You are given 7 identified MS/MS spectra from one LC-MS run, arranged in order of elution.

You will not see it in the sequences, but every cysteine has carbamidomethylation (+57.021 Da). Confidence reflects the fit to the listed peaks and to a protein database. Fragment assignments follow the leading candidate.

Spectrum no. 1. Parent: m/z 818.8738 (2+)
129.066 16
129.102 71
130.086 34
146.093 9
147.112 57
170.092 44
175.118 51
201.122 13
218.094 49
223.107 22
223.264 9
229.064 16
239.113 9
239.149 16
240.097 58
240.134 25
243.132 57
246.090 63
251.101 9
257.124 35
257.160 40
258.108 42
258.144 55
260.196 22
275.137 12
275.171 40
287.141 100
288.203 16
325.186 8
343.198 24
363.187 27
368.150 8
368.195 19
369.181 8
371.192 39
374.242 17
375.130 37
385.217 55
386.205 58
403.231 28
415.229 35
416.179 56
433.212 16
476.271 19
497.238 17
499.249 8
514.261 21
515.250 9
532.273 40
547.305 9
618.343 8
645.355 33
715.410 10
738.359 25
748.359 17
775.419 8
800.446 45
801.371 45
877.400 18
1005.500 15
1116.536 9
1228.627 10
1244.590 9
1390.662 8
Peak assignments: 147.112 [y1 +K], 260.196 [y2 +L], 374.242 [y3 +N], 748.359 [y6 +NME], 877.400 [y7 +E], 1005.500 [y8 +K], 1390.662 [y11 +EQQ], 246.090 [b2 +NM], 375.130 [b3 +E], 129.102 [y1-H2O], 130.086 [y1-NH3], 1116.536 [y9-NH3], 1244.590 [y10-NH3], 229.064 [b2-NH3], 218.094 [a2], 385.217 [int. QQK], 386.205 [int. QKE], 514.261 [int. EQQK]
Assignment: NMEQQKENMENLK as its M+1 isotope
Confidence: confident

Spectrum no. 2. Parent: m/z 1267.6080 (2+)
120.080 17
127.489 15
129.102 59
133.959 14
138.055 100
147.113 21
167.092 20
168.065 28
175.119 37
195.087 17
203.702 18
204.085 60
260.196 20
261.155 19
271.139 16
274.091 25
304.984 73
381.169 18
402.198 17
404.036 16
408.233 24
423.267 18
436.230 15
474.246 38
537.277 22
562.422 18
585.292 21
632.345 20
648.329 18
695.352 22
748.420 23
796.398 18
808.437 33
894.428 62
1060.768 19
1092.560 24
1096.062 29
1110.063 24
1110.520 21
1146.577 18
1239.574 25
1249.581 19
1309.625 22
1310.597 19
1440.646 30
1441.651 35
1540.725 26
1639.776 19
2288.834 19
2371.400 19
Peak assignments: 402.198 [y5], 695.352 [y7 +HR], 808.437 [y8 +I], 1309.625 [y13], 1440.646 [y14 +M], 436.230 [b4], 537.277 [b5 +T], 894.428 [b8 +LED], 1092.560 [b10 +VV], 632.345 [b6-H2O], 408.233 [a4], 1441.651 [y14 M+1]
Assignment: LQGHTLEDVVMAEEGDIHRPGSAA as its M+2 isotope
Confidence: probable

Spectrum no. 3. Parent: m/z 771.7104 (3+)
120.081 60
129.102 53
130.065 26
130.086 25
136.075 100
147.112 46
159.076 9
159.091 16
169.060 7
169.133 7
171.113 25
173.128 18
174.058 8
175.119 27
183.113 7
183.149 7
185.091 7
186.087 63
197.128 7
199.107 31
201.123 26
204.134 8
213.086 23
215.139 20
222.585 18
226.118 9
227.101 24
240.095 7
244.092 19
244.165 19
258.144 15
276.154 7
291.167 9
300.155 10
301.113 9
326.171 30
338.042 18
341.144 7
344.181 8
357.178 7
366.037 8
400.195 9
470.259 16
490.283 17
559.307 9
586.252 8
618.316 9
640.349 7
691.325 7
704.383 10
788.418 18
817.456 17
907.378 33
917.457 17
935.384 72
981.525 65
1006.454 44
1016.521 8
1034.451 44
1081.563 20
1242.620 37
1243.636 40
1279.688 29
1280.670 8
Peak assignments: 147.112 [y1 +K], 276.154 [y2 +E], 490.283 [y4 +TL], 704.383 [y6 +DV], 817.456 [y7 +I], 1081.563 [y9 +TY], 1279.688 [y11 +PT], 640.349 [y11^2+], 400.195 [b3 +RQN[Deamidated]], 586.252 [b5 +GE], 935.384 [b8 +EGY], 1034.451 [b9 +V], 129.102 [y1-H2O], 130.086 [y1-NH3], 258.144 [y2-H2O], 344.181 [y6-NH3^2+], 1006.454 [y18-NH3^2+], 300.155 [int. PTT], 301.113 [int. QN[Deamidated]G], 691.325 [int. PTTYID], 136.075 [immonium Y]
Assignment: RQN[Deamidated]GEEGYVPTTYIDVTLEK
Confidence: confident

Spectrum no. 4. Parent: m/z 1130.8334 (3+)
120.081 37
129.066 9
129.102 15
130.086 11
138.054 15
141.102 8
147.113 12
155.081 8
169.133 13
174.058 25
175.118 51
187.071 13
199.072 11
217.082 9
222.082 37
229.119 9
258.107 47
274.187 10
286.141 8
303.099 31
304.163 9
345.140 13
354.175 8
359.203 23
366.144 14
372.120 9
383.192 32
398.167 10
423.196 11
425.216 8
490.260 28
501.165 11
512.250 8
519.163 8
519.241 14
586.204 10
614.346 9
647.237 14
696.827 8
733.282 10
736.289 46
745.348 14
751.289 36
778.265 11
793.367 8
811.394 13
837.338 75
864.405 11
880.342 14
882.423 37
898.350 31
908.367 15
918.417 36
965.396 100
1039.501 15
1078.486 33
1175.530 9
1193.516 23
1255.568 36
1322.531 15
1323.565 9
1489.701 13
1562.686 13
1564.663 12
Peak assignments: 147.113 [y1 +K], 519.241 [y4 +DQE], 736.289 [y6 +GC], 837.338 [y7 +T], 908.367 [y8 +A], 965.396 [y9 +G], 1078.486 [y10 +L], 1193.516 [y11 +D], 1322.531 [y12 +E], 1564.663 [y14 +NQ], 129.066 [b2 +AG], 258.107 [b3 +E], 811.394 [b10], 882.423 [b11 +A], 129.102 [y1-H2O], 130.086 [y1-NH3], 864.405 [b11-H2O], 286.141 [int. VAD], 383.192 [int. PVAD]
Assignment: AGEISAGGPAAPVADLMDNSNQEDLGATGCDQEK as its M+2 isotope
Confidence: probable

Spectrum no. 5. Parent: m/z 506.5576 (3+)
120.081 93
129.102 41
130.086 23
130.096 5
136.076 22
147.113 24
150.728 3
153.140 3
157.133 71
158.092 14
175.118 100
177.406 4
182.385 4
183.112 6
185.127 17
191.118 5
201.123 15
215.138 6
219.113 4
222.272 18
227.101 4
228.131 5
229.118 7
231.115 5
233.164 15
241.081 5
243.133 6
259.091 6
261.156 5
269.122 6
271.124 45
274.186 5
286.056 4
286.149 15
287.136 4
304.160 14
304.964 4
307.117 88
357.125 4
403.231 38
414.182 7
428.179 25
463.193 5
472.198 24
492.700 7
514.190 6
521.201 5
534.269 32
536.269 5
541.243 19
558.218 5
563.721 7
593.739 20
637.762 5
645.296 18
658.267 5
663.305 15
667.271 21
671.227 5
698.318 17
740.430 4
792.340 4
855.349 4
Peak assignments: 175.118 [y1 +R], 304.160 [y2 +E], 534.269 [y4 +MV], 663.305 [y5 +E], 558.218 [y9^2+], 593.739 [y10^2+ +A], 667.271 [y11^2+ +F], 185.127 [b2 +AL], 403.231 [b4 +FA], 855.349 [b8], 158.092 [y1-NH3], 286.149 [y2-H2O], 287.136 [y2-NH3], 645.296 [y5-H2O], 521.201 [y8-NH3^2+], 658.267 [y11-H2O^2+], 157.133 [a2], 191.118 [int. FA-CO], 201.123 [int. VE-CO], 215.138 [int. IE-CO], 219.113 [int. FA], 229.118 [int. VE], 231.115 [int. MV], 241.081 [int. EE-H2O], 243.133 [int. IE], 259.091 [int. EE], 120.081 [immonium F]
Assignment: ALFAGDIEEMVER + a calcium ion in place of two protons (+37.947 Da) (site open)
Confidence: probable

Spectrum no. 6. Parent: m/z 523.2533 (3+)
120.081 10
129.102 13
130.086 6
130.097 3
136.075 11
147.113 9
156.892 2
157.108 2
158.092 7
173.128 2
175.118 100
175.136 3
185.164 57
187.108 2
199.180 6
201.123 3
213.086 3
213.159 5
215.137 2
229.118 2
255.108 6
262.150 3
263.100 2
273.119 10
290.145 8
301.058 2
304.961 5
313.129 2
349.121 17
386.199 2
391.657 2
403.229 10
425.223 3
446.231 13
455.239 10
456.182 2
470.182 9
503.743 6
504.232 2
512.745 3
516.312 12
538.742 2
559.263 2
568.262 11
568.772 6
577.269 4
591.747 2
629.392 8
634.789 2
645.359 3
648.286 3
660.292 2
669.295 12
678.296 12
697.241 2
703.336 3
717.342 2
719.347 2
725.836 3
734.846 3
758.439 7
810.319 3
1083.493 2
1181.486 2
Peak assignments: 175.118 [y1 +R], 290.145 [y2 +D], 403.229 [y3 +L], 516.312 [y4 +L], 629.392 [y5 +L], 758.439 [y6 +E], 512.745 [y8^2+ +D[Cation:Ca]L], 577.269 [y9^2+ +E], 634.789 [y10^2+ +D], 678.296 [y11^2+ +S], 734.846 [y12^2+ +I], 213.159 [b2 +VI], 697.241 [b6], 810.319 [b7 +L], 157.108 [y1-H2O], 158.092 [y1-NH3], 273.119 [y2-NH3], 386.199 [y3-NH3], 503.743 [y8-H2O^2+], 504.232 [y8-NH3^2+], 568.262 [y9-H2O^2+], 669.295 [y11-H2O^2+], 725.836 [y12-H2O^2+], 185.164 [a2], 173.128 [int. IS-CO], 201.123 [int. IS], 229.118 [int. LD]
Assignment: VISDEDLELLLDR + a calcium ion in place of two protons (+37.947 Da) (site open)
Confidence: probable

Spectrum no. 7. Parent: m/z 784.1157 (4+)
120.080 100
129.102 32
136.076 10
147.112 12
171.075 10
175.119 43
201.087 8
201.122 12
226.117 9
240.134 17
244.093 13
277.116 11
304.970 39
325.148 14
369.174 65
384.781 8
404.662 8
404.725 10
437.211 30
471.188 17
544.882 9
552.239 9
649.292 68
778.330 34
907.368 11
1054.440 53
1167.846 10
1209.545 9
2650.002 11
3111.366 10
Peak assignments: 175.119 [y1 +R], 437.211 [y3 +FD], 552.239 [y4 +D], 649.292 [y5 +P], 325.148 [y5^2+], 778.330 [y6 +E], 907.368 [y7 +E], 1054.440 [y8 +F], 171.075 [b2-H2O], 201.122 [int. SL], 244.093 [int. NE], 277.116 [int. FE], 120.080 [immonium F]
Assignment: STETFKKEDDLDSLINEIFEEPDFDR as its M+1 isotope
Confidence: probable

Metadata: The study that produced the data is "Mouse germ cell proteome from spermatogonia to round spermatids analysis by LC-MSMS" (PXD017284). The sample material stems from Mus musculus. Experimental condition: material: male germ cells; fraction: fraction 1. Proteolytic enzyme: trypsin. Acquired on Q Exactive HF with HCD.